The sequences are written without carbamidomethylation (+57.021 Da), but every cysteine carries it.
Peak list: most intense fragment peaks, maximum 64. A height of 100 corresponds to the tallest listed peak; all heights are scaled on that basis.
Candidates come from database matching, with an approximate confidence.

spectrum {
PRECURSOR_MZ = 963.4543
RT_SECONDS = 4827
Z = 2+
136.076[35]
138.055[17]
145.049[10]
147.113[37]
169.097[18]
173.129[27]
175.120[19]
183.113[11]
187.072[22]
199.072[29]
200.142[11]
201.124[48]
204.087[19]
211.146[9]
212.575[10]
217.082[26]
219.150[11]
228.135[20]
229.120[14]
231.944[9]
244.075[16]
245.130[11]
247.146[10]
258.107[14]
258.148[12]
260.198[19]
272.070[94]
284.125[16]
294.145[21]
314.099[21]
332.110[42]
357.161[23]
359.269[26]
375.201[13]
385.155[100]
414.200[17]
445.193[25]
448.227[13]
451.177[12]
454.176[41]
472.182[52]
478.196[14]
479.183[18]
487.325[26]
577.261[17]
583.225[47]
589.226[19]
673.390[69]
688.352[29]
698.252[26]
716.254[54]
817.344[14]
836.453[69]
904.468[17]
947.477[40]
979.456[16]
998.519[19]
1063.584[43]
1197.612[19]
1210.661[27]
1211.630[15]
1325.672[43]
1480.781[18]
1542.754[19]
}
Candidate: [Gln->pyro-Glu]-QCLSEDFVQYGEQVLK
Reliability: confident, 99%
Mods: cyclisation to pyroglutamate on the N-terminus; Molecular formula: C85H128N20O29S; Precursor error: +3.3 ppm; Explained intensity: 69%; Bonds covered: 12 of 15; Order not fixed by the main ion series: Q1-C2, V8-Q9, G11-E12
Identified fragments: 136.076 imm. Y, 147.113 y1, 173.129 int LS-CO, 183.113 int LS-H2O, 187.072 int GE, 199.072 int SE-H2O, 201.124 int LS, 217.082 int SE, 219.150 int FV-CO, 228.135 int VQ, 244.075 a2, 247.146 int FV, 258.107 int EQ, 260.198 y2, 272.070 b2, 314.099 int SED-H2O, 332.110 int SED, 357.161 a3, 359.269 y3, 375.201 int FVQ, 385.155 b3, 414.200 int GEQV, 445.193 int LSED, 454.176 b4-H2O, 472.182 b4, 478.196 int QYGE, 487.325 y4, 673.390 y6, 698.252 b6-H2O, 716.254 b6, 836.453 y7, 947.477 y8-NH3, 1063.584 y9, 1325.672 y11

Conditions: For digestion, trypsin was used. The fragments were produced by HCD.